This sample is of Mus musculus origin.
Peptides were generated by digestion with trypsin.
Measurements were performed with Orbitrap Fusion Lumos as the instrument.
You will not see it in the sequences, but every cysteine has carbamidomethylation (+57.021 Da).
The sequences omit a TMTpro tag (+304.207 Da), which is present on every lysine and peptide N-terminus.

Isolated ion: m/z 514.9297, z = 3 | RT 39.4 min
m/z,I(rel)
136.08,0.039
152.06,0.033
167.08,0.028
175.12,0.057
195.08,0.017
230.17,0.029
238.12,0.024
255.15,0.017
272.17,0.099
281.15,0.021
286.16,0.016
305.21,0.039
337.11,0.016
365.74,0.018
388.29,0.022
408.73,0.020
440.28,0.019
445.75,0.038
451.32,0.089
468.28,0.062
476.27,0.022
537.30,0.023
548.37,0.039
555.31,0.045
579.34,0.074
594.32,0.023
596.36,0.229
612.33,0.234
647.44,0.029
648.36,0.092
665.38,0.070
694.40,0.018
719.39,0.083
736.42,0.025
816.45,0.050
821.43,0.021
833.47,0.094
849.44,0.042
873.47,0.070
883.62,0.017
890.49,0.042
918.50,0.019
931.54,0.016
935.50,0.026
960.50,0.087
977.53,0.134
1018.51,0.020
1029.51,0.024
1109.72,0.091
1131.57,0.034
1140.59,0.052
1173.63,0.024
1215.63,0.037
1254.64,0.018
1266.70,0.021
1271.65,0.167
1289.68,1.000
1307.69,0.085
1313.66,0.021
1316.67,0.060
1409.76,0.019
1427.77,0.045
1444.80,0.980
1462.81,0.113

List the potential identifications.
- YSGPAS[+79.9663]PARPR | firm

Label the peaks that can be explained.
{"175.12": "y1", "272.17": "y2", "596.36": "y5", "468.28": "b1", "555.31": "b2", "612.33": "b3", "255.15": "y2-17", "579.34": "y5-17", "665.38": "y6-98", "736.42": "y7-98", "833.47": "y8-98", "890.49": "y9-98", "445.75": "y9-98^2", "977.53": "y10-98", "537.30": "b2-18", "594.32": "b3-18", "849.44": "b6-98", "1173.63": "b9-98", "440.28": "a1", "136.08": "immonium Y", "305.21": "intact tag"}

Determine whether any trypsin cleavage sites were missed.
None present.